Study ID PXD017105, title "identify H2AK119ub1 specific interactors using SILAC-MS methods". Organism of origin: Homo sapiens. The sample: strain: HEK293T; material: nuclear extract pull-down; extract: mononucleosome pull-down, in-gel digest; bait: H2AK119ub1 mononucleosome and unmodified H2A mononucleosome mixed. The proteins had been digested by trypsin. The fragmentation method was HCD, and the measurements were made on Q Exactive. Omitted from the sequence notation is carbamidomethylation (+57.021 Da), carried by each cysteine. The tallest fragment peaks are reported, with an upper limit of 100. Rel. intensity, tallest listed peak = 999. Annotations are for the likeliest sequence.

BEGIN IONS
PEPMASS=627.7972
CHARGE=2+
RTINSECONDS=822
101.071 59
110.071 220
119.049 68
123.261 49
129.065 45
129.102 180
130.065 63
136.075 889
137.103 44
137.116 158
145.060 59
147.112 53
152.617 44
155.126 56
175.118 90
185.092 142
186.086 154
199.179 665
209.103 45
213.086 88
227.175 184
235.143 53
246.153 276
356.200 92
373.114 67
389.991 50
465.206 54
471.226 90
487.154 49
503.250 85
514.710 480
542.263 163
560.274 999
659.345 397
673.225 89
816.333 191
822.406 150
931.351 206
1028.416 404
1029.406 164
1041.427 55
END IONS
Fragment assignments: 155.126 [y1], 356.200 [y3], 471.226 [y4], 542.263 [y5], 816.333 [y7], 1028.416 [y9], 514.710 [y9++], 227.175 [b2], 137.116 [y1-H2O], 199.179 [a2], 373.114 [internal PDC], 673.225 [internal PDCNAD]
Best match: IIPDCNADNSK[+8.0142]
How sure: confident, 99%
Modifications: a heavy SILAC label on K11 | Mass error: -0.2 ppm | Share of listed intensity explained: 35% | Cleavages seen: 6 of 10 | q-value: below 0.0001 | Source protein: Upstream stimulatory factor 2 (USF2, Q15853) | Protein positions: 261-271 | Protein's organism: Homo sapiens | Measured neutral mass: 1253.580 Da